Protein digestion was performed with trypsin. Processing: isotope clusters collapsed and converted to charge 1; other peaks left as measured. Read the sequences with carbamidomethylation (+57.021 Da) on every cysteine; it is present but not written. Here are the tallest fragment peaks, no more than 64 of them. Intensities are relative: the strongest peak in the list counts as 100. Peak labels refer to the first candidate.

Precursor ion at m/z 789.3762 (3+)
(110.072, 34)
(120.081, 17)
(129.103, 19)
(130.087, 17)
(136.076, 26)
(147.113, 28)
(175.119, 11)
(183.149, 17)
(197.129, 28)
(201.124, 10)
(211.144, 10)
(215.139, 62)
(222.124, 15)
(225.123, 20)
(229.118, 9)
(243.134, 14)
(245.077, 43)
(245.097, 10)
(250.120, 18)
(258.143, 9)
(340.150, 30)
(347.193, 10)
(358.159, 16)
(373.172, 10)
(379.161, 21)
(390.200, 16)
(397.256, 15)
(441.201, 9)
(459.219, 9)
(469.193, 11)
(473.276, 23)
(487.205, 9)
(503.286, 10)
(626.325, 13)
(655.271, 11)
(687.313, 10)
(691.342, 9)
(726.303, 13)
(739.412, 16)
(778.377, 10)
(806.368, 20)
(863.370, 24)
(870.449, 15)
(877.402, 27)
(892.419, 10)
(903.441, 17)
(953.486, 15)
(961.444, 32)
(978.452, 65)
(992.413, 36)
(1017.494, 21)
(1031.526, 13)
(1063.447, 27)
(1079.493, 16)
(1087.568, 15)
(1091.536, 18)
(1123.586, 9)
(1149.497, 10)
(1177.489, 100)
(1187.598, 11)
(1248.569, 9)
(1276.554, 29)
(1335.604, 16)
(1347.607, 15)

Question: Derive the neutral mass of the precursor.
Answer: The m/z less the proton mass (1.00728), all multiplied by 3, is 2365.107 Da.

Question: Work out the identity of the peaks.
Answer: y1 +K (147.113) | y3 +HL (397.256) | y5 +ND (626.325) | y6 +L (739.412) | y7 +M (870.449) | y8 +M(ox) (1017.494) | y10 +GL (1187.598) | b2 +VP (197.129) | b7 (778.377) | b8 +N (892.419) | y1-H2O (129.103) | y1-NH3 (130.087) | y8-CH4SO (953.486) | y10-CH4SO (1123.586) | b9-H2O (961.444) | imm(H) (110.072) | imm(Y) (136.076)

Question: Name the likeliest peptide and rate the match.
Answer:
- VPM(ox)ITGYNSAEGLM(ox)MLNDHLK [0.95]

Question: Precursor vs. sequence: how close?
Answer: Calculated m/z 789.3778 implies an error of -2.1 ppm.